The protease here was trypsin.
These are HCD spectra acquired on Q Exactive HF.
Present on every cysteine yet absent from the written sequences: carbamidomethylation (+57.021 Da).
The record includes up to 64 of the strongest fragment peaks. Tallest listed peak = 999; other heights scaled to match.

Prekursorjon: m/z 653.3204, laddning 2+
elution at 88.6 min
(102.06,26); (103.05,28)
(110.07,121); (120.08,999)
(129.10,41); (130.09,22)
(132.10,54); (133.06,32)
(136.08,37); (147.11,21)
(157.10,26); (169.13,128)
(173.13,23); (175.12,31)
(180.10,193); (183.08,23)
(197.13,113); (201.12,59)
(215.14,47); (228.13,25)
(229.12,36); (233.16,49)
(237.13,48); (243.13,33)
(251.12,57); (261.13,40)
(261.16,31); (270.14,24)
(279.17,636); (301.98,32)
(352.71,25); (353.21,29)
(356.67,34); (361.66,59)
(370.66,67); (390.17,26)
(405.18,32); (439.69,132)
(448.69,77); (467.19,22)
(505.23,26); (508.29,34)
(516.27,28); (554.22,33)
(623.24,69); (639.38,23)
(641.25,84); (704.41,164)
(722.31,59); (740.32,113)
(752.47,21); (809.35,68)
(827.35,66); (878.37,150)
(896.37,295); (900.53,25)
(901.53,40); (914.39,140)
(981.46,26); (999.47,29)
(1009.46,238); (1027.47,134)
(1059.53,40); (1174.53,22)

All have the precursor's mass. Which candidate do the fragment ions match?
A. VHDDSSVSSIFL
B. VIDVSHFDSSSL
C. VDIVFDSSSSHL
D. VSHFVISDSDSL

Select A (VHDDSSVSSIFL). Ion matches (b and y): 12 for A, 2 for B, 2 for C and 3 for D.

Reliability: high
Fragment ions:
m/z 110.07: immonium H
m/z 120.08: immonium F
m/z 132.10: y1+
m/z 173.13: internal SI-CO
m/z 201.12: internal SI
m/z 237.13: b2+
m/z 261.16: y2-H2O+
m/z 279.17: y2+
m/z 361.66: b7-H2O++
m/z 370.66: b7++
m/z 405.18: b8-H2O++
m/z 448.69: b9-H2O++
m/z 467.19: b4+
m/z 505.23: b10-H2O++
m/z 554.22: b5+
m/z 623.24: b6-H2O+
m/z 641.25: b6+
m/z 722.31: b7-H2O+
m/z 740.32: b7+
m/z 809.35: b8-H2O+
m/z 827.35: b8+
m/z 896.37: b9-H2O+
m/z 914.39: b9+
m/z 1009.46: b10-H2O+
m/z 1027.47: b10+
m/z 1174.53: b11+